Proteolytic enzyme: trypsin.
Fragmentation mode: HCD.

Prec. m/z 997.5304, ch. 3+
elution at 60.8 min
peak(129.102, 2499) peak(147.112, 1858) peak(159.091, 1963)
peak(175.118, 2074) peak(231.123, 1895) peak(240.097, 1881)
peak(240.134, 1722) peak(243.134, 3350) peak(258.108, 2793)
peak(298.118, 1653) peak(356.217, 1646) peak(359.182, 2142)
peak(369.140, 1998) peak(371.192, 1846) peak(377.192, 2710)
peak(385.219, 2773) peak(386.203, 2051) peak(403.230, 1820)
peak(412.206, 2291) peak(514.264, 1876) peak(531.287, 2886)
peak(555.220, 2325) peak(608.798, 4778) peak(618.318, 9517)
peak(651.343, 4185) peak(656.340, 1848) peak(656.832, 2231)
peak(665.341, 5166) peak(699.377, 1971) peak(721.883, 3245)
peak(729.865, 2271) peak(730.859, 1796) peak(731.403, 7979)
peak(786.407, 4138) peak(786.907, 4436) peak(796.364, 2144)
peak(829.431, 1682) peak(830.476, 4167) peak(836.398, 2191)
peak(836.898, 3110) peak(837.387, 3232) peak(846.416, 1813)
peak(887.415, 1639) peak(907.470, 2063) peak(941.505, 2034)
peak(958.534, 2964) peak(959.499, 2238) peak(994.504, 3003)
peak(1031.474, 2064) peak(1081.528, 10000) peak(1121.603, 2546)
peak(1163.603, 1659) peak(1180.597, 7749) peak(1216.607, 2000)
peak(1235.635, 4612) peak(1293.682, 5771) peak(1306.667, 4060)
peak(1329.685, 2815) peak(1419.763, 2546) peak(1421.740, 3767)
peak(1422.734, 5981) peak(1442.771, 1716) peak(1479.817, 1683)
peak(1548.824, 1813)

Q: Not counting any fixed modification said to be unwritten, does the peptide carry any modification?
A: Yes, the peptide carries cyclisation to pyroglutamate on the N-terminus.

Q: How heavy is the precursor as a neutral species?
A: It is 2989.569 Da, since (m/z − 1.00728) × 3 gives that value.

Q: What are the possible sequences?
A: (-17.03)-QKHPDKEIEQLIELANYQVLSQQQK
Confidence: very high, 99%

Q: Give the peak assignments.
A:
m/z 147.11: y1
m/z 403.23: y3
m/z 531.29: y4
m/z 618.32: y5
m/z 731.40: y6
m/z 830.48: y7
m/z 958.53: y8
m/z 1121.60: y9
m/z 1235.64: y10
m/z 1306.67: y11
m/z 1419.76: y12
m/z 1548.82: y13
m/z 240.13: b2
m/z 377.19: b3
m/z 359.18: b6++
m/z 846.42: b7
m/z 959.50: b8
m/z 1216.61: b10
m/z 608.80: b10++
m/z 1329.69: b11
m/z 665.34: b11++
m/z 1442.77: b12
m/z 721.88: b12++
m/z 786.41: b13++
m/z 1422.73: b24++
m/z 129.10: y1-H2O
m/z 385.22: y3-H2O
m/z 386.20: y3-NH3
m/z 514.26: y4-NH3
m/z 941.51: y8-NH3
m/z 656.34: b11-H2O++
m/z 656.83: b11-NH3++
m/z 243.13: int EI
m/z 356.22: int LIE
m/z 371.19: int IEQ
m/z 786.91: b13++ isotope
Probable second peptide in the scan: EGAEWQLVSSAISVTTC(+57.02)R [z=2] - y1 175.12, b3 258.11, y8 907.47, y9 994.50, y10 1081.53, y11 1180.60, y12 1293.68, y13 1421.74